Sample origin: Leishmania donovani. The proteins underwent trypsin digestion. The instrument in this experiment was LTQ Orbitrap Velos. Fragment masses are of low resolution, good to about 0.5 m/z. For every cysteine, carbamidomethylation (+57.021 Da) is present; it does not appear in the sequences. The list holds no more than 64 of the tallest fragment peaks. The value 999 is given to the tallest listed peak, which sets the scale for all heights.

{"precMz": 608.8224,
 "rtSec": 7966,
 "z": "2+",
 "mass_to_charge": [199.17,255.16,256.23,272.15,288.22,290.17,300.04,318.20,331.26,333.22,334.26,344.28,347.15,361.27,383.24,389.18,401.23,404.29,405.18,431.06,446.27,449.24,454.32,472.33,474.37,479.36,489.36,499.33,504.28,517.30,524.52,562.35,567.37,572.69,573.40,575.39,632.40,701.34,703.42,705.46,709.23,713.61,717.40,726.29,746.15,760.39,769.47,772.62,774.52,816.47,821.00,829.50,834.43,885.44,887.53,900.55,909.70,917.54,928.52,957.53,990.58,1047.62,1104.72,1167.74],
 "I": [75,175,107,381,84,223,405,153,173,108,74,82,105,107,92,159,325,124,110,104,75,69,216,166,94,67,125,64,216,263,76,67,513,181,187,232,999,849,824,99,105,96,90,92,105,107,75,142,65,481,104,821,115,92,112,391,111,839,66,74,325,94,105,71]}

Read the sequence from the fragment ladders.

Precursor m/z 608.8224 at 2+ works out to 1215.630 Da neutral mass.

From a start of water plus a proton (19.018), the y ions read from the C-terminal end:
y2 290.17: +271.15 = a mass that would fit D + R
y3 405.18: +115.01 = D
y4 504.28: +99.10 = V
y5 575.39: +71.11 = A
y6 632.40: +57.01 = G
y7 703.42: +71.02 = A
y8 816.47: +113.05 = L/I
y9 917.54: +101.07 = T
Delta (MH+ - last y): 299.10 = a mass that would fit L/I + W

Start at 1.007 (a proton) and follow the b series from the N-terminus:
b2 300.04: +299.03 = a mass that would fit L/I + W
b3 401.23: +101.19 = T

Putting the steps together: [299.03]TLAGAVD[271.15]. This is not a full sequence. L = Leu or Ile.

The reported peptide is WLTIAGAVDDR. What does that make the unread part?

299.03 Da is WL, whose residues add up to 299.163.
271.15 Da is DR, whose residues add up to 271.128.
Whole peptide: calculated 1215.625 Da, measured 1215.630.

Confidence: high
Identified fragments: 272.15 a2, 288.22 y5++, 290.17 y2, 300.04 b2, 383.24 b3-H2O, 401.23 b3, 405.18 y3, 504.28 y4, 567.37 b5-H2O, 575.39 y5, 632.40 y6, 703.42 y7, 816.47 y8, 917.54 y9